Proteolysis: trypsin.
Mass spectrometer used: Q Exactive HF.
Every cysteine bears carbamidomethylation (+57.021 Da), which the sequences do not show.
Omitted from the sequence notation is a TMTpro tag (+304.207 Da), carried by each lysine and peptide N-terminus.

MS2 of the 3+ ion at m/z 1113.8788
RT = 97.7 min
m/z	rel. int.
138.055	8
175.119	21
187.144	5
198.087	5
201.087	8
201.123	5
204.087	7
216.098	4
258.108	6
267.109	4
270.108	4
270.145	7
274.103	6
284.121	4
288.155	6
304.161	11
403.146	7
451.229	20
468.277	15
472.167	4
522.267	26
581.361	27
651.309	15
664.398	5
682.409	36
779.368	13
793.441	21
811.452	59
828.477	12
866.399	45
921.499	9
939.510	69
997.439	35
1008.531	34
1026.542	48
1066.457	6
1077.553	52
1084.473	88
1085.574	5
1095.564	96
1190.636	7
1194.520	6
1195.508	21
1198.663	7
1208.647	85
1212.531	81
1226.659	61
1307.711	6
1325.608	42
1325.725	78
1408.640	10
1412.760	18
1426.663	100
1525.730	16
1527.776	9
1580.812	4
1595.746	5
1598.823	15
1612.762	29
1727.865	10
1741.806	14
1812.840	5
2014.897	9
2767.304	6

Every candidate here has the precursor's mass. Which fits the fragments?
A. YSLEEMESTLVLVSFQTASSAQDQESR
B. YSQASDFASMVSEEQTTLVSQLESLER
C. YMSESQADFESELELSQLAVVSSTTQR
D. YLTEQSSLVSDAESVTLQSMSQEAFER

Result: D, YLTEQSSLVSDAESVTLQSMSQEAFER.

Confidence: 0.99
Peaks accounted for:
m/z 175.119: y1
m/z 198.087: internal-QS-H2O
m/z 201.087: internal-AE
m/z 201.123: internal-SL
m/z 216.098: internal-QS
m/z 258.108: internal-EQ
m/z 270.145: internal-SSL-H2O
m/z 274.103: internal-SDA
m/z 288.155: internal-SSL
m/z 304.161: y2
m/z 403.146: internal-SDAE
m/z 451.229: y3
m/z 468.277: b1
m/z 522.267: y4
m/z 581.361: b2
m/z 651.309: y5
m/z 664.398: b3-H2O
m/z 682.409: b3
m/z 779.368: y6
m/z 793.441: b4-H2O
m/z 811.452: b4
m/z 866.399: y7
m/z 921.499: b5-H2O
m/z 939.510: b5
m/z 997.439: y8
m/z 1008.531: b6-H2O
m/z 1026.542: b6
m/z 1066.457: y9-H2O
m/z 1084.473: y9
m/z 1095.564: b7-H2O
m/z 1194.520: y10-H2O
m/z 1195.508: y10-NH3
m/z 1198.663: a8
m/z 1208.647: b8-H2O
m/z 1212.531: y10
m/z 1226.659: b8
m/z 1307.711: b9-H2O
m/z 1325.608: y11
m/z 1325.725: b9
m/z 1408.640: y12-H2O
m/z 1412.760: b10
m/z 1426.663: y12
m/z 1525.730: y13
m/z 1527.776: b11
m/z 1580.812: b12-H2O
m/z 1595.746: y14-NH3
m/z 1598.823: b12
m/z 1612.762: y14
m/z 1727.865: b13
m/z 1741.806: y15
m/z 1812.840: y16
m/z 2014.897: y18